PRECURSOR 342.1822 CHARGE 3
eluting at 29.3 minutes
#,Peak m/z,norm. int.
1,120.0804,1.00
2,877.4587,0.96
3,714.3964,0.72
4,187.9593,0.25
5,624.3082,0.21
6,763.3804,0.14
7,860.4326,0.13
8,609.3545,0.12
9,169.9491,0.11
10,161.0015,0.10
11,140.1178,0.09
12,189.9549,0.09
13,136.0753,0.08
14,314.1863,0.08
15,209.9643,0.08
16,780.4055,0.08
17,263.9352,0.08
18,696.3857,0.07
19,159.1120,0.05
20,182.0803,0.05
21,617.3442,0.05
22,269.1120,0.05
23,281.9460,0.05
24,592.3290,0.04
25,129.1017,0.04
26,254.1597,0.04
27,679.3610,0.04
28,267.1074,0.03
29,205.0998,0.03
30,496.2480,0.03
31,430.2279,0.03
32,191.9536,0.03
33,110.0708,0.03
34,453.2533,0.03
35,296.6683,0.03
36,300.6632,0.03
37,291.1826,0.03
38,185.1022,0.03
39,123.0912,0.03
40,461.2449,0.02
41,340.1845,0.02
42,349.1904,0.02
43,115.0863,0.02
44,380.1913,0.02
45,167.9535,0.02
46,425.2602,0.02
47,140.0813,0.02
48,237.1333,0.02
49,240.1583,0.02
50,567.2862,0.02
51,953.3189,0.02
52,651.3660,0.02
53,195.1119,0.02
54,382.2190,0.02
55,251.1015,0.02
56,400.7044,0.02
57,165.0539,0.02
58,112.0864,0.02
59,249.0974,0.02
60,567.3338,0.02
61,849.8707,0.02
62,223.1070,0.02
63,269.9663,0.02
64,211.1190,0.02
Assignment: FPRGAARSY, probability 99%
Modified residues: none
Elemental formula: C46H69N15O12
Mass error: -0.2 ppm
Explained intensity: 54%
Bond coverage: 8 of 8
Fragment matches: 120.08 is Imm-F, 877.46 is y8, 624.31 is y6, 763.38 is y7-NH3, 860.43 is y8-NH3, 609.35 is internal PRGAAR, 136.08 is Imm-Y, 780.41 is y7, 182.08 is y1, 269.11 is y2, 254.16 is internal PR, 496.25 is y4, 430.23 is y8-H2O 2+, 453.25 is internal PRGAA, 300.66 is b6 2+, 567.29 is y5, 382.22 is internal PRGA, 251.10 is y2-H2O, 112.09 is Imm-R-NH3

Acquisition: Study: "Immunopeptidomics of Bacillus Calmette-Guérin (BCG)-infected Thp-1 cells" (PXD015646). Sample conditions: organism: Homo sapiens infected with Mycobacterium bovis BCG; strain: THP-1; material: macrophage-like cells (PMA-differentiated); treatment: infection with BCG-GFP; extract: HLA class I-bound peptides (W6/32 immunoprecipitation); fraction: pooled odd HPLC fractions. No protease digestion was performed before the peptides were measured. The instrument used was Orbitrap Fusion Lumos.